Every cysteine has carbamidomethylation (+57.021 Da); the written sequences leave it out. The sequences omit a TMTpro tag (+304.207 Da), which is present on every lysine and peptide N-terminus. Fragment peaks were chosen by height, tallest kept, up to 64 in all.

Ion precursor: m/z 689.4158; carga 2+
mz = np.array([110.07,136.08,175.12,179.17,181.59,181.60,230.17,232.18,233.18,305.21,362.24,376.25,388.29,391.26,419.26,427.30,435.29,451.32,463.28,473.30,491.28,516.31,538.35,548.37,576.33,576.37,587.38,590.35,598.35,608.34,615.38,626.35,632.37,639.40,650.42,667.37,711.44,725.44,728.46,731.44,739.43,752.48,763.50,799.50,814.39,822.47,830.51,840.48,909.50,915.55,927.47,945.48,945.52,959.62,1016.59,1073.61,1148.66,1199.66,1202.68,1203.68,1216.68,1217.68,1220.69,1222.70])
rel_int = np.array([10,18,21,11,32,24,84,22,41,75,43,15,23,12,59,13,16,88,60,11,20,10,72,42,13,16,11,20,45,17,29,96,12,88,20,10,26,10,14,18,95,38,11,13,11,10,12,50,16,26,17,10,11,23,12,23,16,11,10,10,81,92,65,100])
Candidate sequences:
* GTYLTSK (confidence 99%)
Error: +0.7 ppm
Explained intensity: 44%
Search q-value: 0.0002
Neutral mass: 1376.817 Da
Stretches of unproven order: none
Marked peaks: y1 = 451.32, y2 = 538.35, y3 = 639.40, y4 = 752.48, y5 = 915.55, y6 = 1016.59, b1 = 362.24, b2 = 463.28, b3 = 626.35, b4 = 739.43, b5 = 840.48, b3-H2O = 608.34, b5-H2O = 822.47, b6-H2O = 909.50, a2 = 435.29, a3 = 598.35, a4 = 711.44, immonium Y = 136.08, intact tag = 305.21

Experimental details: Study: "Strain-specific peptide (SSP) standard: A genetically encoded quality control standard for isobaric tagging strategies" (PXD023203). The sample was prepared from Mus musculus. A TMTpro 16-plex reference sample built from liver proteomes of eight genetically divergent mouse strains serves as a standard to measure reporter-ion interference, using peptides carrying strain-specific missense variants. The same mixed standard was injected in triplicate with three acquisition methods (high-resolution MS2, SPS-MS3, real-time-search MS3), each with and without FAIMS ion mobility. The sample: material: liver; mixed channels: liver from 8 mouse strains (129S1/SvImJ, A/J, C57BL/6J, CAST/EiJ, NOD/ShiLtJ, NZO/HlLtJ, PWK/PhJ, WSB/EiJ). Enzyme used for proteolysis: trypsin. Setup: Orbitrap Eclipse, HCD.